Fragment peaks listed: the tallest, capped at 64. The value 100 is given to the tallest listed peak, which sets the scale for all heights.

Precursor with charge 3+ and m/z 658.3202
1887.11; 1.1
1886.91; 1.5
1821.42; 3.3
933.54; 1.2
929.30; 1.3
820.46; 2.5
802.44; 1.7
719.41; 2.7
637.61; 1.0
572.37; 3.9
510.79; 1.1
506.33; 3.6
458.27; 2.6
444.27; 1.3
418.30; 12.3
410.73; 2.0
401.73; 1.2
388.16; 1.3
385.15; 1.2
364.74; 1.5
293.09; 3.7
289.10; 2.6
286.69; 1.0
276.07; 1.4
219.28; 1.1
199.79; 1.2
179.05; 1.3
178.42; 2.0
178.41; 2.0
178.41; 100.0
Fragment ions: y1 +C[+57.0215] = 179.05 | y2 +N = 293.09 | b1 +[+304.2071]-I = 418.30 | b3 +PG = 572.37 | b4 +M[+15.9949] = 719.41 | b5 +T = 820.46 | b6 +L = 933.54 | y2-NH3 = 276.07 | b5-H2O = 802.44
Putative peptide: [+304.2071]-IPGM[+15.9949]TLSSSVC[+57.0215]QVNC[+57.0215]
Confidence: 98%
Elemental formula: C74[13C]7H138N20[15N]2O28S3 | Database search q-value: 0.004 | Species: Homo sapiens | Precursor neutral mass: 1971.939 Da | Specificity: one end was not made by the enzyme

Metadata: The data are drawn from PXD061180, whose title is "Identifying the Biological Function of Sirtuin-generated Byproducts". organism=Homo sapiens. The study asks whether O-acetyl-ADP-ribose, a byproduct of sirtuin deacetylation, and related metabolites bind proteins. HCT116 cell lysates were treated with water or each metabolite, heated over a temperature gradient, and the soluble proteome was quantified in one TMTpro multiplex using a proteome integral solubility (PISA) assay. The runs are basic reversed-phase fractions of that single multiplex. Sample details: strain: HCT116; material: cell lysate; extract: soluble fraction after 48-58 °C heat gradient; multiplexed treatments: water control, O-acetyl-ADP-ribose, ADP-ribose, nicotinamide, NAD, AMP (1 mM each). Digested with trypsin. The instrument in this experiment was Orbitrap Fusion Lumos; ions were fragmented by HCD.